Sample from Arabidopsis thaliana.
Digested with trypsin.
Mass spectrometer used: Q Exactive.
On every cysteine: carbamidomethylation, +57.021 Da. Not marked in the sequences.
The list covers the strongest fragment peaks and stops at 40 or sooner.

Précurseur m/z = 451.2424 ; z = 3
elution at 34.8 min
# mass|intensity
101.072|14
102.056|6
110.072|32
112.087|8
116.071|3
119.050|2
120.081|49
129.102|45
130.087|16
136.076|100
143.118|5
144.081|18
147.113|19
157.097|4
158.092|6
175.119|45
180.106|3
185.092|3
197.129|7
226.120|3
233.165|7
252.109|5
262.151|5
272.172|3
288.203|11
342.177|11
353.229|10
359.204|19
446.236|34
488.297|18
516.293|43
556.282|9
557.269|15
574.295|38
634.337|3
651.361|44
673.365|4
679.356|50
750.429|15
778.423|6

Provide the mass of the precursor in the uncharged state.
Using (m/z − 1.00728) × 3, the mass is 1350.705 Da.

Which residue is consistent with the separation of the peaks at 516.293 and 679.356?
The two peaks differ by 163.063; this matches tyrosine (Y), residue mass 163.063.

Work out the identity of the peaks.
immonium Y (136.076), b5 (679.356), y1 (175.119), a5 (651.361), b4 (516.293), y5 (574.295), y4 (446.236), y3 (359.204), a4 (488.297), y5-NH3 (557.269), a6 (750.429), immonium Q (101.072), y3-NH3 (342.177), b3 (353.229), y5-H2O (556.282), immonium R-NH3 (112.087), int. PV (197.129), y1-NH3 (158.092), b6 (778.423), y2 (262.151), int. SP-CO (157.097), y6 (673.365), int. SP (185.092), y3++ (180.106)

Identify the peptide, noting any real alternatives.
RPVYYVQSPSR (prob. 0.99)

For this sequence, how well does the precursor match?
Against the calculated m/z of 451.2421, the error is +0.7 ppm.

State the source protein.
Late embryogenesis abundant protein LEA-2 subgroup domain-containing protein (C24_LOCUS3711, A0A5S9WPI9), residues 23 to 33 (shared; other genes: 2).

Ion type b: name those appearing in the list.
b3, b4, b5 and b6.